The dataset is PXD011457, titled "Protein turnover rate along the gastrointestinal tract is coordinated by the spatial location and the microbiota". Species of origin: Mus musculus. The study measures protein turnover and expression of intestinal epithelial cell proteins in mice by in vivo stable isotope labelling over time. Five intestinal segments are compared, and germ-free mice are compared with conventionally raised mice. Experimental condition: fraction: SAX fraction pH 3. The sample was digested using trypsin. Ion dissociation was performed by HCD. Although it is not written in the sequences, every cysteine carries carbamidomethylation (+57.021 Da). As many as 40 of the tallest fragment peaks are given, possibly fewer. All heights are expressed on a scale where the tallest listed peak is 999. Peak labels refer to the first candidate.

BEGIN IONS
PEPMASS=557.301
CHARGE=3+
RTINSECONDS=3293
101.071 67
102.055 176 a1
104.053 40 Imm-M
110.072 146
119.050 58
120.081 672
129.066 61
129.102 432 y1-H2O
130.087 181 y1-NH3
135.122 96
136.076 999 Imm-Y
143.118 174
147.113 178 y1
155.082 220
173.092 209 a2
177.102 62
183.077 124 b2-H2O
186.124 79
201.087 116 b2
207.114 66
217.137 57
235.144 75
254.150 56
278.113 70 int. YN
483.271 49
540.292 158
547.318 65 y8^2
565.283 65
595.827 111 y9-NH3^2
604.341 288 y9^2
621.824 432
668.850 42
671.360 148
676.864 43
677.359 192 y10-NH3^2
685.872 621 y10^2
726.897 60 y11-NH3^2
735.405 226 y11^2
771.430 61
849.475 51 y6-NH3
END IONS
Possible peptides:
#1 EAVYNNIMRRYLK (confidence 0.90)
Monoisotopic mass: 1668.8770 Da
Cleavages seen: 5 of 12
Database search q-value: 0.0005
Species: Mus musculus
Stretches of unproven order: E1-A2, N6-L12